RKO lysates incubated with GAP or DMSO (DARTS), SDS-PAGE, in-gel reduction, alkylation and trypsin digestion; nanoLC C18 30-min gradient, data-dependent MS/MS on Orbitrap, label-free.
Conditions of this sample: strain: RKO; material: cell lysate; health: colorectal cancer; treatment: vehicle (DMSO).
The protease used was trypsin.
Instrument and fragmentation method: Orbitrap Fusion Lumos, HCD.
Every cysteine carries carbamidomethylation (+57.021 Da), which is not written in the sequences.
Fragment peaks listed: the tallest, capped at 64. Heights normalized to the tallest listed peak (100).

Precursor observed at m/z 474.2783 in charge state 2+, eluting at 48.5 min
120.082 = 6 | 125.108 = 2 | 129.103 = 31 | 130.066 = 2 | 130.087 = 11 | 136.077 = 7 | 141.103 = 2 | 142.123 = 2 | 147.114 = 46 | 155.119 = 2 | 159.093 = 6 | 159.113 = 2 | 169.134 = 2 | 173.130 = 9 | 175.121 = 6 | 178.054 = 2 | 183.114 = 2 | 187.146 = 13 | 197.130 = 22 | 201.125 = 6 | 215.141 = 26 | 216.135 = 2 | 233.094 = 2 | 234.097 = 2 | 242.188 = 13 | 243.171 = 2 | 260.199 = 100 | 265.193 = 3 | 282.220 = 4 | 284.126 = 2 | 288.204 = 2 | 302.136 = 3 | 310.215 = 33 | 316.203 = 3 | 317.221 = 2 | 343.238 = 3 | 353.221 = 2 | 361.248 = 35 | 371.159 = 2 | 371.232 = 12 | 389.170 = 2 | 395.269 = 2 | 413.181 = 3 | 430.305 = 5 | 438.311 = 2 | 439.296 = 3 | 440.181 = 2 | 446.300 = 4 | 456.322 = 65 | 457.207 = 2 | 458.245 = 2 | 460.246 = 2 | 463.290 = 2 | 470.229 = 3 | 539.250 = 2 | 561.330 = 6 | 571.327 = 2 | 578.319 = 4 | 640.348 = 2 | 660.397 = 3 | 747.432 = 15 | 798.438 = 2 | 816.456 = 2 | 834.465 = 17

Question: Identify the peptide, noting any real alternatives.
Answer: LSSVDSVLK
Probability correct: 0.99

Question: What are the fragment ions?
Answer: 147.114 y1 | 260.199 y2 | 446.300 y4 | 561.330 y5 | 660.397 y6 | 747.432 y7 | 834.465 y8 | 201.125 b2 | 129.103 y1-H2O | 130.087 y1-NH3 | 242.188 y2-H2O | 243.171 y2-NH3 | 215.141 y4-NH3²⁺ | 816.456 y8-H2O | 183.114 b2-H2O | 173.130 a2 | 284.126 internal SVD-H2O | 302.136 internal SVD | 389.170 internal SSVD

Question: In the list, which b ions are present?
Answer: b2.